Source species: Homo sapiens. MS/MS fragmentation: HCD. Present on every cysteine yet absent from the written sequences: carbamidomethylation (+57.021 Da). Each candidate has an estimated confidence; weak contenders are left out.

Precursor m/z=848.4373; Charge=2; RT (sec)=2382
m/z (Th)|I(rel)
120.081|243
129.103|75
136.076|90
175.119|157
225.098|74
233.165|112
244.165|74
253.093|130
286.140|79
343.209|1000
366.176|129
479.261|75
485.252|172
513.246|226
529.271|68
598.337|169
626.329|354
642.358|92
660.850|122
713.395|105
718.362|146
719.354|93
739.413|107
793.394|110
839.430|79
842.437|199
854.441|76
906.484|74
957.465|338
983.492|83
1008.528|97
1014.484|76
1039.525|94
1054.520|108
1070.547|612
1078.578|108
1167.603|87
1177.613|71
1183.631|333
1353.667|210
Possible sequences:
#1 FIDHLLDEALADPAR: 0.99
Chemical formula: C76H118N20O24
Monoisotopic mass: 1694.8628 Da
Share of listed intensity explained: 84%
Cleavages seen: 11 of 14
Residues whose order the peaks leave open: F1-I2, A11-D12, P13-A14
Fragment assignments: y3 at 343.209, y10 at 1070.547, b5 at 626.329, y9 at 957.465, y11 at 1183.631, imm(F) at 120.081, b4 at 513.246, b12 at 1353.667, y8 at 842.437, a4 at 485.252, a5 at 598.337, y1 at 175.119, y13^2 at 718.362, internal-DH at 253.093, internal-IDH at 366.176, y12^2 at 660.850, a2 at 233.165, b9 at 1054.520, b6 at 739.413, y7 at 713.395, y6 at 642.358, b10 at 1167.603, b8 at 983.492, parent-H2O^2 at 839.430, b7 at 854.441, internal-IDHL at 479.261, internal-DH-CO at 225.098, y5 at 529.271